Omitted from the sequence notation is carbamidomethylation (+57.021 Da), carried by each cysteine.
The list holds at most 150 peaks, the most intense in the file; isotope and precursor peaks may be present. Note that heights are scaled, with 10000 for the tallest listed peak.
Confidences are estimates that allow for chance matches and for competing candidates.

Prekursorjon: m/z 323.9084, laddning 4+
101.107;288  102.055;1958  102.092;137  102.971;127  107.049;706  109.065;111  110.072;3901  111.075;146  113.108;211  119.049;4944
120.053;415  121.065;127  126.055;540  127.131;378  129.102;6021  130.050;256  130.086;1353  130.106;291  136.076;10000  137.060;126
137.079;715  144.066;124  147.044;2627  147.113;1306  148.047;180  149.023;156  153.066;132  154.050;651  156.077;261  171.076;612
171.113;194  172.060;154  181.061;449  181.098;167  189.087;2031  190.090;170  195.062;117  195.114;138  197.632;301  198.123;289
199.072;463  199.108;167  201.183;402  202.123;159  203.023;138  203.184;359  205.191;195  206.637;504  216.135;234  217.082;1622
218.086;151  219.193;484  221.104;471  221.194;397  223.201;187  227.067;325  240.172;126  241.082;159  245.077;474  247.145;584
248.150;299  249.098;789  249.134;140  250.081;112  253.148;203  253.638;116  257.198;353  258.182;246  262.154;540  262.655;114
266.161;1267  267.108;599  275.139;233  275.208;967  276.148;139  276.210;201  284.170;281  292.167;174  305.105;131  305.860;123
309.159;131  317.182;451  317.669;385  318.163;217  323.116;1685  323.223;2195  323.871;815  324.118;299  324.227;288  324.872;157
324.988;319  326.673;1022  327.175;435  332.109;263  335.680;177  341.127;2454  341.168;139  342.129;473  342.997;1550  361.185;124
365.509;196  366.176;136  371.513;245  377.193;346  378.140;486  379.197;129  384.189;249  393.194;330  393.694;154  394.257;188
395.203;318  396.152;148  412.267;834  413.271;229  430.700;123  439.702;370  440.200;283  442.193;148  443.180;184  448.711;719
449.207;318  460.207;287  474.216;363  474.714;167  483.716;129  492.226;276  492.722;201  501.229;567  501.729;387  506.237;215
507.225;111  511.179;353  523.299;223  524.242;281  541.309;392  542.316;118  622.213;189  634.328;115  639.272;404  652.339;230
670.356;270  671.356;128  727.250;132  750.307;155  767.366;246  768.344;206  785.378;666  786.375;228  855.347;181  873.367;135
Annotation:
y1 +K	147.11
y2 +K	275.21
y3 +H	412.27
y3++	206.64
y4 +E	541.31
y5 +E	670.36
y5++	335.68
y6 +D	785.38
y6++	393.19
y8++ +SE	501.23
y9+++ +K	377.19
b2 +YK	292.17
b3 +S	379.20
y1-H2O	129.10
y1-NH3	130.09
y2-H2O	257.20
y2-NH3	258.18
y3-H2O	394.26
y3-NH3++	198.12
y4-H2O	523.30
y4-H2O++	262.15
y5-H2O	652.34
y5-H2O++	326.67
y6-H2O	767.37
y6-NH3	768.34
y6-H2O++	384.19
y7-H2O++	448.71
y7-NH3++	449.21
y8-H2O++	492.23
y8-NH3++	492.72
b2-NH3	275.14
b3-H2O	361.19
b3-H2O++	181.10
int(SED)	332.11
int(EEH-H2O)	378.14
int(EHK)	395.20
int(EEH)	396.15
int(KSED)	460.21
int(DEEH)	511.18
Imm-K	101.11
Imm-E	102.06
Imm-H	110.07
Imm-Y	136.08
Imm-H M+1	111.08
y1-H2O M+1	130.11
Imm-Y M+1	137.08
y4-H2O++ M+1	262.66
y2 M+1	276.21
y5-H2O++ M+1	327.18
y6++ M+1	393.69
y3 M+1	413.27
y8++ M+1	501.73
y4 M+1	542.32
y5 M+1	671.36
y6 M+1	786.38
Potential peptides:
#1 YKSEDEEHKK (0.99)
Modifications: none; Mass error: +0.0 ppm; Share of listed intensity explained: 49%; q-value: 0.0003; Residues the ladder does not order: none

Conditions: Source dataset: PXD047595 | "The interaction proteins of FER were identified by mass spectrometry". Organism: Arabidopsis thaliana. Protease for the digest: trypsin. The instrument in this experiment was Q Exactive Plus; ions were fragmented by HCD.